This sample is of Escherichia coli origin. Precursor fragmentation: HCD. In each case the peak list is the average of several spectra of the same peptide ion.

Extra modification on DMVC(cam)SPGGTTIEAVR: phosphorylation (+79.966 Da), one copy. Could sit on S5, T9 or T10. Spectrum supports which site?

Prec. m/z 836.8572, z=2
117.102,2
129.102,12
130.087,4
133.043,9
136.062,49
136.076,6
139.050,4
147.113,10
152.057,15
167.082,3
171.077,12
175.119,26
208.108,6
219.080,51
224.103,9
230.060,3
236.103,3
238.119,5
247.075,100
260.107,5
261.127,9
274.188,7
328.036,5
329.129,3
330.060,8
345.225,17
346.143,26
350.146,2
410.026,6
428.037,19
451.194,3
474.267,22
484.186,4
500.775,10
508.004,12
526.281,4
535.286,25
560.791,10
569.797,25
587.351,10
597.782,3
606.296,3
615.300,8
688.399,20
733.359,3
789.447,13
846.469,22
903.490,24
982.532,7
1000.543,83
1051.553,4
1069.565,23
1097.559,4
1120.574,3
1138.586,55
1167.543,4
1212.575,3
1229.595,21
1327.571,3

Placement on S5 fits y8 at 846.469, y9 at 903.490 and y10 at 1000.543; placement on T9 does not. y8 at 846.469, y9 at 903.490 and y10 at 1000.543 will fit S5 but will not fit T10. Result: site S5, DMVC(cam)S(ph)PGGTTIEAVR.

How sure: 99%
Marked peaks:
b2: 247.075
y10: 1000.543
a2: 219.080
y1: 175.119
b3: 346.143
y11-H3PO4++: 535.286
y9: 903.490
y11-H3PO4: 1069.565
y8: 846.469
y4: 474.267
y12-H3PO4: 1229.595
y6: 688.399
y3: 345.225
y7: 789.447
y10++: 500.775
y5: 587.351
Imm-C(cam): 133.043
y12-H3PO4++: 615.300
y2: 274.188
y10-H2O: 982.532
int C(cam)S(ph): 328.036
int VC(cam): 260.107
y11: 1167.543
y12: 1327.571